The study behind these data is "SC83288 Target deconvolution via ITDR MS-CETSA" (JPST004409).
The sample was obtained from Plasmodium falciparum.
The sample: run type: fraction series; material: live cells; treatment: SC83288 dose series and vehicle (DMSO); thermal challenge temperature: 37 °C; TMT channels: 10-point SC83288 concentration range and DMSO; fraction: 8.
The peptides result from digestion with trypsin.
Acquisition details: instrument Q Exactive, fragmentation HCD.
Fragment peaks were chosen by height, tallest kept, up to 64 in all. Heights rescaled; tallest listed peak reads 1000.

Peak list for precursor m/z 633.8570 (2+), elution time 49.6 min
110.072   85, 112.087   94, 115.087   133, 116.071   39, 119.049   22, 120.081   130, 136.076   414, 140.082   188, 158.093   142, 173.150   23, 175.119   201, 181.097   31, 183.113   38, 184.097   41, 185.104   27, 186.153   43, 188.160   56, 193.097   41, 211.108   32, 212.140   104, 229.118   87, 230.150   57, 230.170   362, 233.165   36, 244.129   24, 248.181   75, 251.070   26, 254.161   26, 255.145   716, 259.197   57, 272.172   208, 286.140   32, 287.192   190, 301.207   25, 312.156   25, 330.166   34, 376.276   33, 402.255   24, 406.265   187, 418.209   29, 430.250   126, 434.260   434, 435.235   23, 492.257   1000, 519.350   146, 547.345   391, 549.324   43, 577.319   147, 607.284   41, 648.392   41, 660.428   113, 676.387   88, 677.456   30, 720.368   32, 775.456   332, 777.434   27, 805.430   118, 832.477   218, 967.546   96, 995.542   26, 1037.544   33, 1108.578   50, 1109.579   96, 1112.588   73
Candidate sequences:
- [+229.1629]-GFILDGYPR [99%]
Elemental formula: C57[13C]4H92N13[15N]O15; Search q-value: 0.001
Peak identities: imm. R-NH3 at 112.087; imm. F at 120.081; imm. Y at 136.076; y_1-NH3 at 158.093; y_1 at 175.119; int LD at 229.118; whole tag at 230.170; y_2-H2O at 254.161; y_2-NH3 at 255.145; a_1 at 259.197; y_2 at 272.172; int LDG at 286.140; b_1 at 287.192; a_2 at 406.265; y_3-NH3 at 418.209; b_2 at 434.260; y_3 at 435.235; y_4 at 492.257; a_3 at 519.350; b_3 at 547.345; y_5 at 607.284; b_4 at 660.428; y_6 at 720.368; b_5 at 775.456; b_6 at 832.477; a_7 at 967.546; b_7 at 995.542